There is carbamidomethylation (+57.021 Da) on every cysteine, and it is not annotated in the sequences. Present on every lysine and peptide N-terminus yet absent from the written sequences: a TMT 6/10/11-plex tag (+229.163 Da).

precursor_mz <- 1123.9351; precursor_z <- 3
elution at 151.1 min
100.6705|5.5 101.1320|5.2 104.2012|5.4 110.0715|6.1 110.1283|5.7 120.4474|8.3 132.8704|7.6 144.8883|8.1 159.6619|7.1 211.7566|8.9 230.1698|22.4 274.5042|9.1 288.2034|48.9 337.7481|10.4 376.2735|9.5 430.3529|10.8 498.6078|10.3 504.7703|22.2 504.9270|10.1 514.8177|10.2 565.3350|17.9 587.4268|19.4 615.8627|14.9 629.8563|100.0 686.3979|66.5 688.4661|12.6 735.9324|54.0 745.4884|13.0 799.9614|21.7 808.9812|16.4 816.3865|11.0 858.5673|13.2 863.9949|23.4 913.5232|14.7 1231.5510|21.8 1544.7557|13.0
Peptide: KPSETQELVQQVLSLATQDSDNPDLR (confidence 90%)
Precursor error: +0.2 ppm
Explained intensity: 65%
Organism: Felis catus
Precursor neutral mass: 3368.783 Da
Stretches of unproven order: P2-Q6, L13-L15, A16-D19, S20-D24, L25-R26
Peak annotations:
288.2034 y2
816.3865 y7
1231.5510 y11
1544.7557 y14
587.4268 b1
565.3350 b6++
629.8563 b7++
686.3979 b8++
735.9324 b9++
799.9614 b10++
863.9949 b11++
913.5232 b12++
230.1698 cleaved tag

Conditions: This one is from Felis catus. Conditions of this sample: material: kidney medulla. For digestion, trypsin was used. The mass spectrometer used for acquisition was Orbitrap Fusion Lumos.